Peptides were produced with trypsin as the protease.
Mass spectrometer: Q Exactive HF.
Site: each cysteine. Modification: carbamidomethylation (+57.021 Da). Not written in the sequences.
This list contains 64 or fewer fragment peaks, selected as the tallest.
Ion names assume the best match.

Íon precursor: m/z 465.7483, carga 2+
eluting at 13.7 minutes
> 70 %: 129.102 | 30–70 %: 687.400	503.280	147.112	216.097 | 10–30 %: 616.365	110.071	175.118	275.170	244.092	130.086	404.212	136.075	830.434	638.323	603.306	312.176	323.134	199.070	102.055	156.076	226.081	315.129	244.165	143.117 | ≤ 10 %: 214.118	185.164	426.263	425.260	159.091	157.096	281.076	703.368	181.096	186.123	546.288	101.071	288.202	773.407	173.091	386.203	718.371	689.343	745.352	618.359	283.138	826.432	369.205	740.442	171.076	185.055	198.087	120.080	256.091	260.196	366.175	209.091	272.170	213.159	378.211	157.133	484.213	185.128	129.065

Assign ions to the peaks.
ion	m/z
y1	147.112
y3	275.170
y4	404.212
y5	503.280
y6	616.365
y7	687.400
b2	244.092
b3	315.129
y1-H2O	129.102
y1-NH3	130.086
y4-H2O	386.203
b2-H2O	226.081
a2	216.097
E immonium	102.055

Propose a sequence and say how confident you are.
- NEAIVEGAK: 0.99

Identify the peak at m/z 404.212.
The identity of the m/z 404.212 peak is y4: the last 4 residues (EGAK), charge 1+.

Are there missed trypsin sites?
None were missed.